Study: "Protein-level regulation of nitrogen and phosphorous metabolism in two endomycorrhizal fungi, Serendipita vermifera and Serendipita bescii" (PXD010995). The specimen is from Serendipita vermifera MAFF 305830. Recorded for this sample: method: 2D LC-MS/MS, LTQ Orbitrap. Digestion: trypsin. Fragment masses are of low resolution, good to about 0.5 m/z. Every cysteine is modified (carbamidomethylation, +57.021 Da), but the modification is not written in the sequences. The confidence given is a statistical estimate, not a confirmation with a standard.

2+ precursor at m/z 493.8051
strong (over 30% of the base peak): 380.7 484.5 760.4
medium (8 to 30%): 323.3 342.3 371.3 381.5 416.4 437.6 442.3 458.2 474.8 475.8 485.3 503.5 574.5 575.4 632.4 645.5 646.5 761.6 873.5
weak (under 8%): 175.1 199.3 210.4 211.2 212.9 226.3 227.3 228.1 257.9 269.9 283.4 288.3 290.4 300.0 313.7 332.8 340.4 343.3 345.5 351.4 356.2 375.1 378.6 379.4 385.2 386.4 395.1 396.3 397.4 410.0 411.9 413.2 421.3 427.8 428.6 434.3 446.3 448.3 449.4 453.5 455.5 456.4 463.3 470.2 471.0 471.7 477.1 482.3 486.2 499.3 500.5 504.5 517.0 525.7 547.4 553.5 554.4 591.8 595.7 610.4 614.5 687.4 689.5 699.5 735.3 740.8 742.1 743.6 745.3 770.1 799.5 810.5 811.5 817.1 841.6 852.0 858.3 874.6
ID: ILDAASIRK
Match confidence: 0.99
Calculated monoisotopic mass: 985.5920 Da
Intensity explained: 48%
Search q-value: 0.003
Organism: Serendipita vermifera
Measured neutral mass: 985.596 Da
Residues the ladder does not order: I7-K9
Peak assignments: [(416.4, "y3"), (503.5, "y4"), (574.5, "y5"), (645.5, "y6"), (323.3, "y6++"), (760.4, "y7"), (380.7, "y7++"), (873.5, "y8"), (437.6, "y8++"), (227.3, "b2"), (342.3, "b3"), (553.5, "b6-H2O"), (199.3, "a2"), (575.4, "y5 M+1"), (646.5, "y6 M+1"), (761.6, "y7 M+1"), (874.6, "y8 M+1")]